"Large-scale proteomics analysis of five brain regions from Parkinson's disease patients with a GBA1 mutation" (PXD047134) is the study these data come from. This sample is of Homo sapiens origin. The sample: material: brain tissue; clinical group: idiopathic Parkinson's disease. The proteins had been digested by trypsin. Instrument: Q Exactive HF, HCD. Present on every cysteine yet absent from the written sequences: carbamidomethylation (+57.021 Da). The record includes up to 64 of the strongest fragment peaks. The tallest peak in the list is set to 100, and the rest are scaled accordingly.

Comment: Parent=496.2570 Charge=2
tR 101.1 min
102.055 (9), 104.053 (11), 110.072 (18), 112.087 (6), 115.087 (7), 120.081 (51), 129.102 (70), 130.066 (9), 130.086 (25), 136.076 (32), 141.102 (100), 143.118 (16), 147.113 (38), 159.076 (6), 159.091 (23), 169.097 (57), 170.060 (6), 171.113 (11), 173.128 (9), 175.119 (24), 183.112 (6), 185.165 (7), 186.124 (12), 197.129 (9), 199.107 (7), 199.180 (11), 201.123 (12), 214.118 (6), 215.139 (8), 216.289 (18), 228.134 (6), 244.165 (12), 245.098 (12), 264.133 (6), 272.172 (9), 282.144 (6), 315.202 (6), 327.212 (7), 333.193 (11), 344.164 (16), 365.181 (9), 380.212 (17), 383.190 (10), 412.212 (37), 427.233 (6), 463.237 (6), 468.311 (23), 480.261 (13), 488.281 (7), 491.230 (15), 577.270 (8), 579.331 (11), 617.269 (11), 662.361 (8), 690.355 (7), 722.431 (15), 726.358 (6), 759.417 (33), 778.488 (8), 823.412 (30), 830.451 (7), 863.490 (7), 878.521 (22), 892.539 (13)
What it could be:
1. PAPM(+15.99)VFWK, probability 65%
2. PAP(+15.99)MVFWK, probability 35%
Species: Homo sapiens
Observed mass: 990.499 Da
Assigned peaks under the best match: 104.053 imm(M); 120.081 imm(F); 129.102 y1-H2O; 130.086 y1-NH3; 141.102 a2; 147.113 y1; 159.091 imm(W); 169.097 b2; 245.098 internal PM(+15.99); 333.193 y2; 344.164 internal PM(+15.99)V; 380.212 y6-CH4SO++; 412.212 y6++; 463.237 y3-NH3; 480.261 y3; 491.230 internal PM(+15.99)VF; 579.331 y4; 662.361 y5-CH4SO; 726.358 y5; 759.417 y6-CH4SO; 823.412 y6; 830.451 y7-CH4SO